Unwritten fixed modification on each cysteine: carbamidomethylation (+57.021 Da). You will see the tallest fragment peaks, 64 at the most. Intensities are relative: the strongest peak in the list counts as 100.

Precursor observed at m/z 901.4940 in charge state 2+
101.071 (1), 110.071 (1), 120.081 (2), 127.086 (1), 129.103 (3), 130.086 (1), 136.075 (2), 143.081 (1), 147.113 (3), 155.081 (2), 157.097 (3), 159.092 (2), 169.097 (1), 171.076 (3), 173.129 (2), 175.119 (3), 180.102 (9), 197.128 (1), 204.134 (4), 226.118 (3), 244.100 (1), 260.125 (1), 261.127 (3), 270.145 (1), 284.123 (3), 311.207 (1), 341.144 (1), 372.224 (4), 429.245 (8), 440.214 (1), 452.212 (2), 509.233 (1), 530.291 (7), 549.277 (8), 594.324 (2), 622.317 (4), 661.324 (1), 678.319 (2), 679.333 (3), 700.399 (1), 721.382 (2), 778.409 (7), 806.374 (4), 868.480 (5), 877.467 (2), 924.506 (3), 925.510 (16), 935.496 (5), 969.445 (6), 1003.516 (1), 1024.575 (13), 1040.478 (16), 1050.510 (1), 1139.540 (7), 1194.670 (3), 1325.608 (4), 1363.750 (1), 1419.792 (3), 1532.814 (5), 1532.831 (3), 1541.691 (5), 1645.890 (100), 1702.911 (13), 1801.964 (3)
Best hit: VGP[Oxidation]P[Oxidation]GPAGIVGPAGLTGPAGK
Probability: 0.90
Mods: oxidation on P3 and oxidation on P4; Molecular formula: C80H132N22O25; Intensity explained: 65%; Cleavages seen: 14 of 20; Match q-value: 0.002; Protein match: Collagen alpha-2(I) chain isoform X1 (col1a2, Q6IQX2); Position in protein: 785-805; Species: Danio rerio
Matched peaks:
147.11: y1
204.13: y2
372.22: y4
429.25: y5
530.29: y6
700.40: y8
868.48: y10
925.51: y11
1024.58: y12
1419.79: y17
1532.83: y18
1645.89: y19
1702.91: y20
157.10: b2
270.15: b3
440.21: b5
778.41: b9
130.09: y1-NH3
129.10: a2
127.09: int(GP-CO)
143.08: int(GP[Oxidation]-CO)
155.08: int(GP)
169.10: int(PA)
171.08: int(GP[Oxidation])
226.12: int(GPA)
284.12: int(GP[Oxidation]P[Oxidation])
341.14: int(GP[Oxidation]P[Oxidation]G)
452.21: int(P[Oxidation]P[Oxidation]GPA)
509.23: int(P[Oxidation]P[Oxidation]GPAG)

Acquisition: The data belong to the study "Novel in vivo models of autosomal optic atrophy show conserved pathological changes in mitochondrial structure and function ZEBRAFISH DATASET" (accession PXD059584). Biological source: Danio rerio. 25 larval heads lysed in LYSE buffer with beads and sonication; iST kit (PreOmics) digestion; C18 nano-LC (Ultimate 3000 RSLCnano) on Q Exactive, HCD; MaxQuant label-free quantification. The sample: material: larval heads. Proteolysis: trypsin. Acquisition was done on Q Exactive. Fragments with a clear isotope pattern were recalculated as singly charged ions.